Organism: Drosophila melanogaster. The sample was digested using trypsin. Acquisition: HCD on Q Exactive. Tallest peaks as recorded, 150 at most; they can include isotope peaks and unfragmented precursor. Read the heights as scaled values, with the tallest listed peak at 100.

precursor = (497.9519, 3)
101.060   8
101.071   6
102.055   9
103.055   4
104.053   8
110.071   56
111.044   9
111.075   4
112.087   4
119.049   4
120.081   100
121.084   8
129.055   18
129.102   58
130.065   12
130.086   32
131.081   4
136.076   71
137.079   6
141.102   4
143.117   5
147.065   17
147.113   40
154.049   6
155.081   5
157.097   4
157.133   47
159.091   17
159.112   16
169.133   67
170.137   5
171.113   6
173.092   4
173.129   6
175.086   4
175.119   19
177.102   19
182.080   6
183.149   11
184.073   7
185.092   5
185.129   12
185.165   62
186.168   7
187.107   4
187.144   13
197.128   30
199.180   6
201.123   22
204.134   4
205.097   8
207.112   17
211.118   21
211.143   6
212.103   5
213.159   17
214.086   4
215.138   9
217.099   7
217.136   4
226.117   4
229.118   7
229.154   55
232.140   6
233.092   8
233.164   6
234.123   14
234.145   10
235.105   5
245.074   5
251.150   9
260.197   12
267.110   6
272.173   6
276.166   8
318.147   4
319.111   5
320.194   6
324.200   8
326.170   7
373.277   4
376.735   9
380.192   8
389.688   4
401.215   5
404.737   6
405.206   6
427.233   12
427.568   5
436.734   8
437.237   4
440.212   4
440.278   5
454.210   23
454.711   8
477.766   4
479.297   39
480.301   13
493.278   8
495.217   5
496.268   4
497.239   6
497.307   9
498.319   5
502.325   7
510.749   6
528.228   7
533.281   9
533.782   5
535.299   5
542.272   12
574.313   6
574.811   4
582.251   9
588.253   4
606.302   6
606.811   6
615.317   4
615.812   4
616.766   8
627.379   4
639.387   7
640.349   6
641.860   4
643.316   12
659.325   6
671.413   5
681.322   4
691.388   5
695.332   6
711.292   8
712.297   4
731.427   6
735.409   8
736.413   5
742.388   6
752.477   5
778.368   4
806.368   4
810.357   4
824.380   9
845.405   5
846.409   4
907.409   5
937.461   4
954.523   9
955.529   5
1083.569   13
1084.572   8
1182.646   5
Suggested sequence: LVPVESDLHEIIK [near certain]
Formula: C68H114N16O21; Calculated monoisotopic mass: 1490.8344 Da; Precursor error: -0.4 ppm; Explained intensity: 27%; Cleavages seen: 10 of 12; Protein match: Serine/threonine-protein kinase hippo (hpo, Q8T0S6); Neutral mass: 1490.834 Da
Ions assigned: y1 at 147.113, y2 at 260.197, y3 at 373.277, y3(2+) at 187.144, y4 at 502.325, y5 at 639.387, y5(2+) at 320.194, y6(2+) at 376.735, y8 at 954.523, y8(2+) at 477.766, y9 at 1083.569, y10 at 1182.646, y11(2+) at 640.349, y11(3+) at 427.233, b2 at 213.159, y1-H2O at 129.102, y1-NH3 at 130.086, y9-H2O(2+) at 533.281, a2 at 185.165, PVE internal at 326.170, LHE internal at 380.192, LHEI internal at 493.278, DLHE internal at 495.217, PVESD internal at 528.228, Imm-E at 102.055, Imm-H at 110.071, Imm-H 13C at 111.075, a2 13C at 186.168, y11(3+) 13C at 427.568, y9-H2O(2+) 13C at 533.782, y8 13C at 955.529, y9 13C at 1084.572